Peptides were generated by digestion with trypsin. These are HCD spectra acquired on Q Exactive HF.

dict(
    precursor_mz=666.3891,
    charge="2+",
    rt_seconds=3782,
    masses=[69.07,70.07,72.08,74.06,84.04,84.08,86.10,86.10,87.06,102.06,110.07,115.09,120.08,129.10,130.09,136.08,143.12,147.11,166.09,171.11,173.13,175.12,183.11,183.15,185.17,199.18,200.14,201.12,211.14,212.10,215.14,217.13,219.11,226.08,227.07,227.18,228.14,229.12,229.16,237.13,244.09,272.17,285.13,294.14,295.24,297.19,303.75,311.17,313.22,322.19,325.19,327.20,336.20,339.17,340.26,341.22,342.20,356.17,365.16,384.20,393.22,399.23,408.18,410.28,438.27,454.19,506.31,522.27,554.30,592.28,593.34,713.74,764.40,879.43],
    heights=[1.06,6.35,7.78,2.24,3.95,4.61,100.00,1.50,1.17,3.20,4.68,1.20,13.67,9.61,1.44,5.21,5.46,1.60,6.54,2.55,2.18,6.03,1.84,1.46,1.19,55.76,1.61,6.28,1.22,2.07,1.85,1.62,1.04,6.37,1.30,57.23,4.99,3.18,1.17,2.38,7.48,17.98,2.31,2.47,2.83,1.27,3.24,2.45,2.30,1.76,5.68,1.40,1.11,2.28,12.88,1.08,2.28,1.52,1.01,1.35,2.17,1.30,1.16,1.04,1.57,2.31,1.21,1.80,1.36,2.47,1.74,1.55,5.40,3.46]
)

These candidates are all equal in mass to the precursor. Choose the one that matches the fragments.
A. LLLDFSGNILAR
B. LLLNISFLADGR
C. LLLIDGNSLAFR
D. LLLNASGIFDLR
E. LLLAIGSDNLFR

Choice C, LLLIDGNSLAFR.

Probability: 99%
Interpreted peaks: 86.10 immonium L/I | 87.06 immonium N | 120.08 immonium F | 173.13 internal SL-CO | 175.12 y1+ | 183.11 internal SL-H2O | 199.18 a2+ | 201.12 internal SL | 219.11 internal AF | 227.18 b2+ | 229.12 internal ID | 322.19 y2+ | 340.26 b3+ | 342.20 internal LID | 393.22 y3+ | 506.31 y4+ | 593.34 y5+ | 764.40 y7+ | 879.43 y8+